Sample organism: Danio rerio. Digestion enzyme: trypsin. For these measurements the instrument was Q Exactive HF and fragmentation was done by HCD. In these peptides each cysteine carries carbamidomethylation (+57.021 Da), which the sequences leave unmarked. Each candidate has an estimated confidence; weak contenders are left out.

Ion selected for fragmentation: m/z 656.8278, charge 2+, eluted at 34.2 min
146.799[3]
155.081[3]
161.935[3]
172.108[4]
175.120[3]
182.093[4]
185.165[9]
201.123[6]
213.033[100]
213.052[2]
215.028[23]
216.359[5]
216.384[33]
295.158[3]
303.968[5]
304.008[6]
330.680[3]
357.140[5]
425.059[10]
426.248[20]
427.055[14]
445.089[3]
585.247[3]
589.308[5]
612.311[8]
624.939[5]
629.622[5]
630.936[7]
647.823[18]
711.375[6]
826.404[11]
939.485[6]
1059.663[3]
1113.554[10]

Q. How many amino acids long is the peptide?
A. Length: 13 residues.

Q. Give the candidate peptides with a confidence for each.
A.
#1 QASSLDVAN[Deamidated]GPPR	98%

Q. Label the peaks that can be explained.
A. 175.120 -> y1; 426.248 -> y4; 612.311 -> y6; 711.375 -> y7; 826.404 -> y8; 939.485 -> y9; 1113.554 -> y11; 182.093 -> b2-H2O; 357.140 -> b4-NH3; 585.247 -> b6-NH3; 172.108 -> a2; 647.823 -> prec-H2O 2+

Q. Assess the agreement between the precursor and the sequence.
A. theoretical_mz=656.8282; error=-0.6 ppm.

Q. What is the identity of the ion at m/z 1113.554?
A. m/z 1113.554 represents y11, namely the last 11 residues (SSLDVANGPPR), charge 1+.